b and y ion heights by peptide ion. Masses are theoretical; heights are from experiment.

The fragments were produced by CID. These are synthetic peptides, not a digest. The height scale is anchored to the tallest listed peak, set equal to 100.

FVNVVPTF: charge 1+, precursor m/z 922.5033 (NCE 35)
559.324 = 100 = b5
460.255 = 35 = b4
364.187 = 11 = y3
361.187 = 9 = b3
757.424 = 9 = b7
463.255 = 6 = y4
676.366 = 1 = y6

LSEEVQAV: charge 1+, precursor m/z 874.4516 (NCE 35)
757.373 = 100 = b7
686.336 = 45 = b6
558.277 = 25 = b5
459.209 = 7 = b4
317.182 = 6 = y3
416.250 = 3 = y4
674.336 = 3 = y6
545.293 = 2 = y5
761.368 = 1 = y7

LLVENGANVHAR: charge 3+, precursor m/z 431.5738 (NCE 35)
533.773 = 100 = y10^2
484.239 = 13 = y9^2
227.175 = 12 = b2
590.315 = 6 = y11^2
419.718 = 4 = y8^2
326.244 = 2 = b3

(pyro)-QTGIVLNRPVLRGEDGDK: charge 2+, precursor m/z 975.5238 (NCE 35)
816.447 = 100 = b15^2
902.471 = 85 = b17^2
758.933 = 8 = b14^2
665.901 = 4 = b12^2
865.489 = 3 = b8
1085.559 = 3 = y10
383.193 = 2 = b4
482.261 = 2 = b5
844.958 = 2 = b16^2
1061.610 = 2 = b10
1174.694 = 2 = b11
620.252 = 1 = y6

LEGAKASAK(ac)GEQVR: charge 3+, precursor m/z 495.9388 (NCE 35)
622.341 = 100 = y12^2
243.134 = 14 = b2
686.863 = 13 = y13^2
588.310 = 12 = y5
449.753 = 7 = b9^2
379.711 = 4 = y6^2
656.349 = 3 = b13^2
402.246 = 2 = y3
478.264 = 2 = b10^2
531.289 = 2 = y4
657.357 = 2 = b7
371.193 = 1 = b4
542.785 = 1 = b11^2
558.312 = 1 = y10^2
606.815 = 1 = b12^2
728.394 = 1 = b8

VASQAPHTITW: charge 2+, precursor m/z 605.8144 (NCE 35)
905.484 = 100 = b9
520.762 = 87 = y9^2
754.388 = 82 = y6
306.145 = 77 = y2
1006.532 = 77 = b10
825.425 = 47 = y7
1040.516 = 37 = y9
205.097 = 32 = y1
457.241 = 28 = b5
503.769 = 27 = b10^2
556.280 = 11 = y10^2
386.203 = 9 = b4
953.484 = 9 = y8
691.352 = 7 = b7
657.336 = 6 = y5
419.229 = 5 = y3
792.400 = 5 = b8
258.145 = 4 = b3
477.246 = 4 = y8^2
1111.553 = 4 = y10
453.246 = 3 = b9^2
554.293 = 3 = b6